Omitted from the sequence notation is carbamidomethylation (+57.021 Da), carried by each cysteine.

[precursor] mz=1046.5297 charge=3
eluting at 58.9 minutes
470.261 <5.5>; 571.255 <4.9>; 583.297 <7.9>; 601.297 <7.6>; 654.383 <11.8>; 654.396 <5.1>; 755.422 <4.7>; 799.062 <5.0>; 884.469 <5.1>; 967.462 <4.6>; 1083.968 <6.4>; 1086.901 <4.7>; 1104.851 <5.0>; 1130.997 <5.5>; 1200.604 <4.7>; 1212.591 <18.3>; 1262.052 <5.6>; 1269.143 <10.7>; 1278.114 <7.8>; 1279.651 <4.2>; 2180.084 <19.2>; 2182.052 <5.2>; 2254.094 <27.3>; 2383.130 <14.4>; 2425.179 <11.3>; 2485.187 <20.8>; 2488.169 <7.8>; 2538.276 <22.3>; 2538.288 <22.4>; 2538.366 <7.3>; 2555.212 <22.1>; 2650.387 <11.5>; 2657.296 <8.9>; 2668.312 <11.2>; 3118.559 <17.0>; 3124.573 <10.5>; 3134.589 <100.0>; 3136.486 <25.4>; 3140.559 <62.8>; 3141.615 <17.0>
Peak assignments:
2254.094,y19
2383.130,y20 +E
2555.212,y22 +AT
1278.114,y22(2+)
2668.312,y23 +I
470.261,b4
654.383,b6 +IA
755.422,b7 +T
884.469,b8 +E
First choice: DLLQIATEYGTPVYVYDAESIKTQYEK, low
Precursor neutral mass: 3136.567 Da

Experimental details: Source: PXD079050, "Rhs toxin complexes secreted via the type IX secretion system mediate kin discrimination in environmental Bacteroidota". In terms of species, the sample is from Chryseobacterium nematophagum. The sample: material: culture supernatant (secreted proteins); time: overnight culture; extract: TCA precipitation. The peptides come from proteins digested with trypsin. Data acquired on timsTOF HT.